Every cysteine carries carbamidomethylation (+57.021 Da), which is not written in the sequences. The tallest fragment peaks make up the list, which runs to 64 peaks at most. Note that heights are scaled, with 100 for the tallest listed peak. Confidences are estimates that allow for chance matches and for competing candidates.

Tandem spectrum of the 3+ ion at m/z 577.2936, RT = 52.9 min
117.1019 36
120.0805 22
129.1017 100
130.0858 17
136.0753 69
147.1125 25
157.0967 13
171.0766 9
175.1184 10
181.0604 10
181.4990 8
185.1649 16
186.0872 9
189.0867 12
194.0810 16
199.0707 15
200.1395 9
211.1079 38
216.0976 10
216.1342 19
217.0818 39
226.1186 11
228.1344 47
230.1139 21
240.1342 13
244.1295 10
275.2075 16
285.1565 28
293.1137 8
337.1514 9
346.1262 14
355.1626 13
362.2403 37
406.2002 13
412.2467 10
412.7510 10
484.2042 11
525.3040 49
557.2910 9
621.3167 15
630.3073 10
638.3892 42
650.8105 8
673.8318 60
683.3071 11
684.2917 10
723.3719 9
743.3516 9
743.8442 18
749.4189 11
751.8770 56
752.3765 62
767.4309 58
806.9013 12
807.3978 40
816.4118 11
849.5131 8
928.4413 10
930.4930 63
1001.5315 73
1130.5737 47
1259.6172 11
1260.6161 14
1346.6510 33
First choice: VQGVSQ[+0.9840]EAYELYSKK (0.99)
Mods: deamidation on Q6
Molecular formula: C77H120N18O27
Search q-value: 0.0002
Measured neutral mass: 1728.859 Da
Fragment assignments:
m/z 129.1017: y1-H2O
m/z 1001.5315: y8
m/z 136.0753: imm Y
m/z 930.4930: y7
m/z 752.3765: y13++ iso1
m/z 673.8318: y11++
m/z 767.4309: y6
m/z 751.8770: y13++
m/z 525.3040: y4
m/z 1130.5737: y9
m/z 228.1344: b2
m/z 638.3892: y5
m/z 217.0818: int. SQ[+0.9840]
m/z 211.1079: b2-NH3
m/z 362.2403: y3
m/z 1346.6510: y11
m/z 285.1565: b3
m/z 147.1125: y1
m/z 216.1342: int. SK
m/z 130.0858: y1-NH3
m/z 275.2075: y2
m/z 199.0707: int. SQ[+0.9840]-H2O
m/z 346.1262: int. SQ[+0.9840]E
m/z 1260.6161: y10 iso1
m/z 157.0967: int. GV
m/z 406.2002: int. YEL
m/z 806.9013: y14-H2O++
m/z 189.0867: int. SQ[+0.9840]-CO
m/z 1259.6172: y10
m/z 749.4189: y6-H2O
m/z 226.1186: int. GVS-H2O
m/z 630.3073: y10++
m/z 244.1295: int. GVS
m/z 186.0872: int. QG
m/z 200.1395: a2
m/z 293.1137: int. YE

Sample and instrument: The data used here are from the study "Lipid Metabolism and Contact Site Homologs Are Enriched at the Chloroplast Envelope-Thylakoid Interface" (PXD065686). The material is from Lathyrus oleraceus. Conditions of this sample: material: chloroplast membrane fraction; extract: sucrose gradient membrane fraction, in-gel tryptic digest. Protein digestion was performed with trypsin. The spectra were recorded on Orbitrap Eclipse.